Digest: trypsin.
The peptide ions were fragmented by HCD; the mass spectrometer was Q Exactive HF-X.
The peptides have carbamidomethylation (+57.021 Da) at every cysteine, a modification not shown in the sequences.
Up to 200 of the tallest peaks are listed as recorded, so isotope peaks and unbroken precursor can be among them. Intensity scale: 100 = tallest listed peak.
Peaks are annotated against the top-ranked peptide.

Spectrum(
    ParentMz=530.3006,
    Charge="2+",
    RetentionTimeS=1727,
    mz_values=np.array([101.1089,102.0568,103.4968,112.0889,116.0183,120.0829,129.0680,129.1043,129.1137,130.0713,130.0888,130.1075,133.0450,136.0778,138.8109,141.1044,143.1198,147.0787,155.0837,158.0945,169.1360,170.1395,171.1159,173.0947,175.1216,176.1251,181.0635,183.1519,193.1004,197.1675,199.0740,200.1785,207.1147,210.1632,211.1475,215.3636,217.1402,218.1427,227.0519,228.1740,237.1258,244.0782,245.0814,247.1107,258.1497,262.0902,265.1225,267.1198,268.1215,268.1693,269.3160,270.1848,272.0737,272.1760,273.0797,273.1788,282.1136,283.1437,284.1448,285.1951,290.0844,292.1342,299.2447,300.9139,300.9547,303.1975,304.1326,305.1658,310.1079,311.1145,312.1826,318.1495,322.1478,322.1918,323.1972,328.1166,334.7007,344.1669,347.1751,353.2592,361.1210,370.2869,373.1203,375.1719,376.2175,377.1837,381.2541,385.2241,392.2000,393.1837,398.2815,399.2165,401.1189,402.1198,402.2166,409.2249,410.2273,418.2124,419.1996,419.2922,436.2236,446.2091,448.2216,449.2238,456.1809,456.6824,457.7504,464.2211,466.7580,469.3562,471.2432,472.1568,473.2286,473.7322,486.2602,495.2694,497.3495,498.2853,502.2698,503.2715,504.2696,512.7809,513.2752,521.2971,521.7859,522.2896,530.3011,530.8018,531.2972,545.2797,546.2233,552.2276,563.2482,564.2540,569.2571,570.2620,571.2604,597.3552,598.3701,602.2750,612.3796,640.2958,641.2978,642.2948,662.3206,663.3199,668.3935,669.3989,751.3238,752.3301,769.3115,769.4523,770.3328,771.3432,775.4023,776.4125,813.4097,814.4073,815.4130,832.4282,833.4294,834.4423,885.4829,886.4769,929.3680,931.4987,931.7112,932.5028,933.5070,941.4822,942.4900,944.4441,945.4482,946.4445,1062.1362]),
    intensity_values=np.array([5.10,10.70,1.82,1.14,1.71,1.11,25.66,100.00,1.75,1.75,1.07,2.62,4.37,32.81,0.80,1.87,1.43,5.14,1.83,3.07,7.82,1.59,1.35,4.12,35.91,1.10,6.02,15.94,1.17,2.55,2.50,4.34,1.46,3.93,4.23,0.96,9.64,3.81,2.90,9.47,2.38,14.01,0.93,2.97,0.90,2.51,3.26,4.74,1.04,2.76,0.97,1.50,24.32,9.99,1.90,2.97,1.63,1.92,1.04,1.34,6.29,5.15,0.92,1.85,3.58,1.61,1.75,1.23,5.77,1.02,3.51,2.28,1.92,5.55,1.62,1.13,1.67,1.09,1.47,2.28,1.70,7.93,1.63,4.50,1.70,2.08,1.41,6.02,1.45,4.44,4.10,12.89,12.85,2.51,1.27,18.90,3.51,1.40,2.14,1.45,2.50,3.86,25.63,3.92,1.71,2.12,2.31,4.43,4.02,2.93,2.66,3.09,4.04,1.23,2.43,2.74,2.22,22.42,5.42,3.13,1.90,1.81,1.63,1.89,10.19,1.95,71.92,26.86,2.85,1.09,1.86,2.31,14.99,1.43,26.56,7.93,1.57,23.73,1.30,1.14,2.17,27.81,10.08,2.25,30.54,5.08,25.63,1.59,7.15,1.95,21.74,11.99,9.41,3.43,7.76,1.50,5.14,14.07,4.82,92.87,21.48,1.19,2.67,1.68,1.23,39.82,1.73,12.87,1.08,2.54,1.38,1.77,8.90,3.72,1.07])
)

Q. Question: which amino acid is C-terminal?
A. It is arginine (R).

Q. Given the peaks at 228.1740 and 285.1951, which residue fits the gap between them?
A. For a gap of 57.0211, the match is glycine (G), with residue mass 57.0215.

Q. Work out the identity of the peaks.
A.
- a1, 101.1089
- Imm-R-NH3, 112.0889
- Imm-R, 129.1137
- y1-NH3, 158.0945
- y1, 175.1216
- y1 M+1, 176.1251
- a2, 200.1785
- b2-H2O, 210.1632
- b2-NH3, 211.1475
- b2, 228.1740
- b3-NH3, 268.1693
- internal-VGI, 270.1848
- b3, 285.1951
- a4, 370.2869
- y3, 377.1837
- b4-NH3, 381.2541
- b4, 398.2815
- y4, 448.2216
- y4 M+1, 449.2238
- a5, 469.3562
- b5, 497.3495
- precursor-H2O++, 521.2971
- precursor-NH3++, 521.7859
- precursor-NH3++ M+1, 522.2896
- precursor++, 530.3011
- precursor++ M+1, 530.8018
- y5-NH3, 546.2233
- y5, 563.2482
- y5 M+1, 564.2540
- b6, 612.3796
- y6, 662.3206
- y6 M+1, 663.3199
- y7, 775.4023
- y7 M+1, 776.4125
- y8, 832.4282
- y8 M+1, 833.4294
- b9, 885.4829
- y9, 931.4987

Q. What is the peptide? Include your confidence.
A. {"KVGIVDASDR": "99%"}
Probable second peptide in the scan: AGYTAVVSHR, 2+, precursor 530.79. Ions: b2 129.0680, b3 292.1342, y2 312.1826, b4 393.1837, y3 399.2165, b5 464.2211, y4 498.2853, y5 597.3552, y6 668.3935, y8 932.5028